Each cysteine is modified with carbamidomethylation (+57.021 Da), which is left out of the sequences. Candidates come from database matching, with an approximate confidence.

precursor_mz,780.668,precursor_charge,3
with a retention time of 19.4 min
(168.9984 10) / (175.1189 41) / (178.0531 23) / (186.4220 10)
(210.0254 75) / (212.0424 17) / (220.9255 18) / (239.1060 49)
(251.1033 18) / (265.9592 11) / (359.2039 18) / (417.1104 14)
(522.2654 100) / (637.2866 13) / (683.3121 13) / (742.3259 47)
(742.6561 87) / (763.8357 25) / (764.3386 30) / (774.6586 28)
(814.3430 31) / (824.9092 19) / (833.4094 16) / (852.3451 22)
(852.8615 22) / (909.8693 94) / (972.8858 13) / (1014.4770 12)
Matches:
1) DYTYRDYGHSSSRDDYPSR | 0.90
Molecular formula: C99H138N30O37 | Calculated monoisotopic mass: 2338.9839 Da | Intensity explained: 63% | Backbone bonds with an ion: 6 of 18 | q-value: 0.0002 | Precursor neutral mass: 2338.982 Da
Peak identities:
- y(1), 175.1189
- a(2), 251.1033
- y(3), 359.2039
- y(4), 522.2654
- y(5), 637.2866
- y(18)+++, 742.3259
- y(18)+++ 13C, 742.6561
- y(13)++, 763.8357
- y(13)++ 13C, 764.3386
- precursor-H2O+++, 774.6586
- b(6), 814.3430
- b(14)++, 852.3451
- b(15)++, 909.8693

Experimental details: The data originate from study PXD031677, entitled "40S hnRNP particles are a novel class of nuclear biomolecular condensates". The sample originates from Homo sapiens. The protein sample was treated with trypsin for digestion.